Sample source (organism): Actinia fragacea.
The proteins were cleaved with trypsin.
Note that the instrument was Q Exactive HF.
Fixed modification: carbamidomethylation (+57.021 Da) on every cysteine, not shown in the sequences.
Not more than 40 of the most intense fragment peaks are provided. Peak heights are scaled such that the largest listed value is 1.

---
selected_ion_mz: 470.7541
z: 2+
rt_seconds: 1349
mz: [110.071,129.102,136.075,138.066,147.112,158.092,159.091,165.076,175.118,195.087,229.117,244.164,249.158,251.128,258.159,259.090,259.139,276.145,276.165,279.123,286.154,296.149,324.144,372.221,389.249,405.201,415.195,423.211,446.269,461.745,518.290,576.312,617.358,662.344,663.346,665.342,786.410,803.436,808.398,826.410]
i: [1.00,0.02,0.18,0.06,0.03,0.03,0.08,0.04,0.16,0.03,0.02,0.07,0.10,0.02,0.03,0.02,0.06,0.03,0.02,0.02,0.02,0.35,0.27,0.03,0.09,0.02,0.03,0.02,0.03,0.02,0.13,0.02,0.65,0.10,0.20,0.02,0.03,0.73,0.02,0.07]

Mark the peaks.
175.118 y1 +R, 276.165 y2 +T, 389.249 y3 +L, 518.290 y4 +E, 617.358 y5 +V, 803.436 y6 +W, 324.144 b2 +HW, 423.211 b3 +V, 665.342 b5 +EL, 158.092 y1-NH3, 259.139 y2-NH3, 372.221 y3-NH3, 786.410 y6-NH3, 405.201 b3-H2O, 296.149 a2, 461.745 p-H2O(2+), 229.117 int(VE), 258.159 int(WV-CO), 286.154 int(WV), 415.195 int(WVE), 110.071 H immonium, 159.091 W immonium

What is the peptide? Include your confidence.
HWVELTR [near certain, 99%]